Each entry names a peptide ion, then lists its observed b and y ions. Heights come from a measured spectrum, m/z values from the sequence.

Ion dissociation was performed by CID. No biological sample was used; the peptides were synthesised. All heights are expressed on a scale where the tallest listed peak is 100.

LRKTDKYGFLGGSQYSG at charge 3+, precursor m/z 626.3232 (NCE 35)
(250.171, 1) b4^2;
(270.192, 1) b2;
(307.685, 1) b5^2;
(326.135, 3) y3;
(398.287, 1) b3;
(453.264, 2) b7^2;
(454.193, 5) y4;
(481.775, 2) b8^2;
(499.335, 1) b4;
(541.225, 5) y5;
(555.309, 6) b9^2;
(598.247, 6) y6;
(611.851, 12) b10^2;
(614.362, 14) b5;
(632.304, 1) y12^2;
(640.362, 4) b11^2;
(655.268, 4) y7;
(668.872, 3) b12^2;
(689.817, 1) y13^2;
(712.388, 4) b13^2;
(740.341, 1) y14^2;
(742.457, 2) b6;
(768.352, 4) y8;
(776.418, 60) b14^2;
(804.389, 1) y15^2;
(857.949, 100) b15^2;
(882.439, 1) y16^2;
(901.465, 2) b16^2;
(905.520, 1) b7;
(915.421, 1) y9;
(962.542, 1) b8;
(972.442, 1) y10;
(1109.610, 1) b9;
(1135.505, 1) y11;
(1222.694, 1) b10;
(1263.600, 1) y12

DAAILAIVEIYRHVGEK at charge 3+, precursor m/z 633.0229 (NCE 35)
(187.071, 4) b2;
(258.108, 15) b3;
(276.155, 1) y2;
(285.156, 1) y5^2;
(333.177, 1) y3;
(363.206, 1) y6^2;
(371.193, 11) b4;
(432.245, 1) y4;
(444.738, 1) y7^2;
(484.277, 5) b5;
(501.280, 2) y8^2;
(555.314, 4) b6;
(565.801, 3) y9^2;
(569.304, 1) y5;
(615.336, 9) y10^2;
(664.882, 1) b12^2;
(668.398, 1) b7;
(671.878, 14) y11^2;
(707.396, 41) y12^2;
(725.405, 1) y6;
(733.412, 1) b13^2;
(763.938, 100) y13^2;
(767.466, 1) b8;
(782.946, 1) b14^2;
(811.457, 1) b15^2;
(820.480, 49) y14^2;
(855.999, 63) y15^2;
(888.469, 1) y7;
(891.517, 1) y16^2;
(896.509, 1) b9;
(1009.593, 1) b10;
(1172.656, 1) b11;
(1328.757, 1) b12

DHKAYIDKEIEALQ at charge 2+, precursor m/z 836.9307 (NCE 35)
(253.093, 4) b2;
(260.160, 2) y2;
(331.198, 2) y3;
(381.188, 3) b3;
(422.203, 1) b7^2;
(452.225, 5) b4;
(460.240, 3) y4;
(473.248, 1) y8^2;
(486.251, 1) b8^2;
(550.772, 1) b9^2;
(573.324, 2) y5;
(607.314, 3) b10^2;
(611.322, 1) y10^2;
(615.289, 8) b5;
(646.840, 1) y11^2;
(671.836, 5) b11^2;
(702.367, 2) y6;
(707.354, 23) b12^2;
(710.888, 8) y12^2;
(728.373, 15) b6;
(763.896, 100) b13^2;
(779.417, 38) y13^2;
(830.462, 1) y7;
(843.400, 9) b7;
(945.489, 9) y8;
(971.495, 3) b8;
(1058.573, 8) y9;
(1100.537, 3) b9;
(1213.621, 10) b10;
(1221.636, 9) y10;
(1292.673, 10) y11;
(1342.664, 9) b11;
(1413.701, 8) b12;
(1420.768, 4) y12;
(1526.785, 5) b13

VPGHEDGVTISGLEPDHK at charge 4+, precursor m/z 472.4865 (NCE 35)
(147.113, 1) y1;
(166.089, 1) y4^3;
(196.108, 1) b4^2;
(197.128, 1) b2;
(200.103, 1) y3^2;
(209.103, 1) y5^3;
(248.629, 2) y4^2;
(254.150, 1) b3;
(265.805, 1) y7^3;
(284.172, 2) y2;
(313.151, 1) y5^2;
(318.143, 1) b6^2;
(332.510, 1) y9^3;
(346.654, 1) b7^2;
(366.193, 2) y10^3;
(369.693, 1) y6^2;
(391.209, 1) b4;
(396.188, 2) b8^2;
(398.203, 2) y7^2;
(399.199, 1) y3;
(399.215, 1) y11^3;
(418.223, 1) y12^3;
(441.719, 5) y8^2;
(446.712, 1) b9^2;
(456.565, 1) y13^3;
(496.251, 9) y4;
(498.261, 4) y9^2;
(499.579, 1) y14^3;
(503.254, 1) b10^2;
(520.251, 1) b5;
(545.265, 2) y15^3;
(546.770, 1) b11^2;
(548.785, 6) y10^2;
(564.273, 12) y16^3;
(575.280, 3) b12^2;
(580.944, 1) b17^3;
(596.623, 100) y17^3;
(598.320, 2) y11^2;
(625.294, 3) y5;
(631.822, 2) b13^2;
(635.278, 1) b6;
(684.344, 1) y13^2;
(692.300, 2) b7;
(696.344, 1) b14^2;
(738.378, 1) y6;
(748.865, 1) y14^2;
(791.368, 1) b8;
(795.400, 2) y7;
(817.394, 1) y15^2;
(845.905, 1) y16^2;
(882.432, 2) y8;
(892.416, 1) b9;
(894.432, 1) y17^2;
(995.516, 1) y9;
(1005.500, 1) b10;
(1096.563, 1) y10;
(1149.553, 1) b12

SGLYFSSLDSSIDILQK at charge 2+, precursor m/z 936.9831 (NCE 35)
(275.171, 2) y2;
(388.255, 21) y3;
(421.208, 7) b4;
(452.261, 1) y8^2;
(501.340, 15) y4;
(509.774, 1) y9^2;
(568.277, 15) b5;
(609.832, 1) y11^2;
(616.366, 63) y5;
(653.348, 1) y12^2;
(655.309, 9) b6;
(726.883, 7) y13^2;
(729.451, 26) y6;
(742.341, 7) b7;
(808.414, 26) y14^2;
(816.483, 31) y7;
(855.425, 16) b8;
(864.956, 4) y15^2;
(893.467, 1) y16^2;
(903.515, 51) y8;
(970.452, 29) b9;
(1018.542, 100) y9;
(1057.484, 16) b10;
(1131.626, 39) y10;
(1144.516, 9) b11;
(1218.658, 60) y11;
(1257.600, 22) b12;
(1305.690, 91) y12;
(1372.627, 20) b13;
(1452.758, 55) y13;
(1485.711, 35) b14;
(1598.795, 18) b15;
(1615.821, 4) y14;
(1726.853, 20) b16;
(1728.905, 1) y15

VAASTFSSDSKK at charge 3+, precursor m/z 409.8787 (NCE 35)
(147.113, 1) y1;
(171.113, 8) b2;
(181.624, 1) y3^2;
(239.137, 1) y4^2;
(242.150, 1) b3;
(275.208, 1) y2;
(282.653, 1) y5^2;
(326.169, 1) y6^2;
(329.182, 1) b4;
(362.240, 1) y3;
(399.703, 1) y7^2;
(430.230, 1) b5;
(450.227, 2) y8^2;
(477.267, 1) y4;
(493.743, 4) y9^2;
(529.262, 100) y10^2;
(541.262, 1) b11^2;
(564.780, 27) y11^2;
(577.298, 1) b6;
(651.331, 1) y6;
(664.330, 1) b7;
(751.362, 1) b8;
(798.399, 1) y7;
(866.389, 1) b9;
(899.447, 1) y8;
(953.421, 1) b10;
(986.479, 1) y9

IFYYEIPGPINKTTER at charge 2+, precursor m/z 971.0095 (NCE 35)
(304.162, 1) y2;
(405.209, 1) y3;
(424.223, 2) b3;
(506.257, 2) y4;
(508.280, 1) y9^2;
(556.807, 4) y10^2;
(587.286, 1) b4;
(613.349, 2) y11^2;
(634.352, 1) y5;
(677.870, 1) y12^2;
(716.329, 12) b5;
(718.385, 1) b12^2;
(748.395, 2) y6;
(759.402, 3) y13^2;
(768.909, 1) b13^2;
(819.432, 1) b14^2;
(829.413, 6) b6;
(840.933, 6) y14^2;
(861.479, 1) y7;
(883.954, 1) b15^2;
(914.467, 2) y15^2;
(926.466, 4) b7;
(958.532, 2) y8;
(983.487, 1) b8;
(1015.553, 5) y9;
(1080.540, 1) b9;
(1112.606, 100) y10;
(1193.624, 1) b10;
(1225.690, 8) y11;
(1307.667, 1) b11;
(1354.733, 3) y12;
(1435.762, 1) b12;
(1517.796, 2) y13;
(1536.810, 1) b13;
(1680.859, 1) y14;
(1766.900, 1) b15

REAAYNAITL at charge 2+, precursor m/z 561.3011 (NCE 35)
(233.150, 37) y2;
(286.151, 1) b2;
(296.148, 1) b5^2;
(346.234, 3) y3;
(353.169, 1) b6^2;
(357.188, 1) b3;
(388.688, 7) b7^2;
(417.271, 1) y4;
(428.225, 1) b4;
(445.230, 21) b8^2;
(495.754, 100) b9^2;
(531.314, 3) y5;
(591.289, 3) b5;
(694.377, 1) y6;
(705.331, 3) b6;
(765.414, 1) y7;
(776.369, 12) b7;
(836.451, 1) y8;
(889.453, 76) b8;
(965.494, 1) y9;
(990.500, 3) b9

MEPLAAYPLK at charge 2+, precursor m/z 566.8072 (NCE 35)
(260.197, 1) y2;
(261.090, 17) b2;
(296.179, 1) y5^2;
(357.250, 3) y3;
(358.143, 1) b3;
(388.239, 1) y7^2;
(436.766, 100) y8^2;
(471.227, 2) b4;
(501.287, 1) y9^2;
(520.313, 7) y4;
(542.264, 4) b5;
(591.350, 4) y5;
(613.301, 7) b6;
(662.387, 5) y6;
(775.471, 1) y7;
(776.365, 3) b7;
(872.524, 56) y8;
(873.417, 21) b8;
(986.502, 1) b9;
(1001.567, 1) y9